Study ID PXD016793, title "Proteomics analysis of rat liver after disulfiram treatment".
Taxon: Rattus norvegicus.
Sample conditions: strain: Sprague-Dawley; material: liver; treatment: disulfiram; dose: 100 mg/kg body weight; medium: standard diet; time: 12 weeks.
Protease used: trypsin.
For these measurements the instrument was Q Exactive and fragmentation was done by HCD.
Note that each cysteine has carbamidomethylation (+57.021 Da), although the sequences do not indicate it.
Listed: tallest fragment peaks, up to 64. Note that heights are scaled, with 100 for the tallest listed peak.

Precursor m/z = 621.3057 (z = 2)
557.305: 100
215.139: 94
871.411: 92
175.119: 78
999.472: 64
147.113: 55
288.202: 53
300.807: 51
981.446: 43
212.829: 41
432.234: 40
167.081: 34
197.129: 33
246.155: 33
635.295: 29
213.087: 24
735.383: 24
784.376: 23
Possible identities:
1. ELQSTNHWAR (very high)
Modified residues: none
Elemental formula: C53H80N18O17
Precursor mass error: +1.6 ppm
Matched intensity: 46%
Cleavages seen: 6 of 9
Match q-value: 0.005
Measured neutral mass: 1240.597 Da
Identified fragments: [(215.139, "a2+"), (871.411, "y7+"), (175.119, "y1+"), (999.472, "y8+"), (432.234, "y3+"), (246.155, "y2+"), (784.376, "y6+")]